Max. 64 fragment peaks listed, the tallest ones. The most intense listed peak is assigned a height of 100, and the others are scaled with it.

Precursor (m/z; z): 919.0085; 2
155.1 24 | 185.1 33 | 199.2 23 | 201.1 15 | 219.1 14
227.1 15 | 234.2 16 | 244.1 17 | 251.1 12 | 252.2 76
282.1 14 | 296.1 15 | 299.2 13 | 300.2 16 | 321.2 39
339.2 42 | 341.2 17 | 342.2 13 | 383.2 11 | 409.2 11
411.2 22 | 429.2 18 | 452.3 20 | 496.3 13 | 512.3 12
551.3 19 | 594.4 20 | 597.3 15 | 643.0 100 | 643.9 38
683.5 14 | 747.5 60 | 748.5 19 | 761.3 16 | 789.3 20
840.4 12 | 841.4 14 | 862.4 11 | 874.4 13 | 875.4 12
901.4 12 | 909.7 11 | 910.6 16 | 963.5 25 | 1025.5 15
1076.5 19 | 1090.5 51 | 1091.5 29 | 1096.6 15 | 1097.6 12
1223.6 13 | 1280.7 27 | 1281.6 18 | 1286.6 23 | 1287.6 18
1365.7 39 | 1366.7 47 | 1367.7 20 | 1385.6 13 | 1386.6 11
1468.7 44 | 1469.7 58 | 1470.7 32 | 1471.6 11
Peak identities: 155.1 (y1), 252.2 (y2), 339.2 (y3), 452.3 (y4), 551.3 (y5), 747.5 (y7), 862.4 (y8), 963.5 (y9), 1076.5 (y10), 1223.6 (y11), 1280.7 (y12), 300.2 (b2), 429.2 (b3), 761.3 (b6), 874.4 (b7), 1090.5 (b9), 594.4 (b10^2), 1286.6 (b11), 1385.6 (b12), 234.2 (y2-H2O), 282.1 (b2-H2O), 411.2 (b3-H2O), 597.3 (b5-NH3), 748.5 (y7 M+1), 1091.5 (b9 M+1), 1281.6 (y12 M+1), 1287.6 (b11 M+1), 1386.6 (b12 M+1)
What it could be: {"K[Label:13C(6)15N(2)]YEQGFITDPVVLSPK[Label:13C(6)15N(2)]": "confident"}
Molecular formula: C73[13C]12H133N15[15N]4O25
Protein: Inosine-5'-monophosphate dehydrogenase 2 (IMPDH2, P12268)
Protein positions: 109-124
Neutral mass: 1836.002 Da

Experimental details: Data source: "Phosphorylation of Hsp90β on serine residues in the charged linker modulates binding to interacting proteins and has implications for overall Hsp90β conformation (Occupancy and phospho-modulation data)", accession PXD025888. organism=Homo sapiens. The instrument was Orbitrap Fusion. MS2 resolution: low (0.5 m/z tolerance).